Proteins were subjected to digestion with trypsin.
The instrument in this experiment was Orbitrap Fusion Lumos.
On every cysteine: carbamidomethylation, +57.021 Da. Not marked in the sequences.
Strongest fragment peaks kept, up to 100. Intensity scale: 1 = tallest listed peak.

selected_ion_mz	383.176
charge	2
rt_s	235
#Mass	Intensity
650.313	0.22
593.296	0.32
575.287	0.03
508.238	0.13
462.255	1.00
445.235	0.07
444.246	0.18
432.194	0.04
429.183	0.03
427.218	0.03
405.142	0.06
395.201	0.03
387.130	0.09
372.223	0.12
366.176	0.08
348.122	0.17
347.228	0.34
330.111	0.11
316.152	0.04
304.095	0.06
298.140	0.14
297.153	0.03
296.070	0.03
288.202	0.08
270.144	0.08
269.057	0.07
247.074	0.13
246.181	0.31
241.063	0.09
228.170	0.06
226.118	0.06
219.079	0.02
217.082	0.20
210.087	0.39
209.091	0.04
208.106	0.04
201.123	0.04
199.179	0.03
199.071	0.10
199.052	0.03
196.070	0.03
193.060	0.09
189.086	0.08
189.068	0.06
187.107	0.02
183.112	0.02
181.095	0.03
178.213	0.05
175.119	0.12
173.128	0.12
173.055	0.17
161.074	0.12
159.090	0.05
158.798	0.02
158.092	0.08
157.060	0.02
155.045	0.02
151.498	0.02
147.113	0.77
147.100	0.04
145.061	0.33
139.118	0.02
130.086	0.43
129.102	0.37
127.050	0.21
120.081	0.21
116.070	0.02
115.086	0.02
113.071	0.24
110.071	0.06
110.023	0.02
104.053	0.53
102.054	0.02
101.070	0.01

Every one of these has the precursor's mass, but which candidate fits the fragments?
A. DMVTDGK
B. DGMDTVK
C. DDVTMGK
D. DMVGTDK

It's B: DGMDTVK.

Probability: 0.99
Annotation:
y4 462.255
y1 147.113
immonium M 104.053
y1-NH3 130.086
y1-H2O 129.102
y3 347.228
a2 145.061
y5 593.296
y2 246.181
y6 650.313
DT internal 217.082
y4-H2O 444.246
MDT internal 348.122
b2 173.055
DTV-H2O internal 298.140
MD internal 247.074
TV-CO internal 173.128
GM-CO internal 161.074
MDT-H2O internal 330.111
DT-H2O internal 199.071
DT-CO internal 189.086
GM internal 189.068
y2-H2O 228.170
GMDT internal 405.142
b3 304.095
TV internal 201.123
DTV internal 316.152
y5++ 297.153
y5-H2O 575.287
b2-H2O 155.045
MD-CO internal 219.079
TV-H2O internal 183.112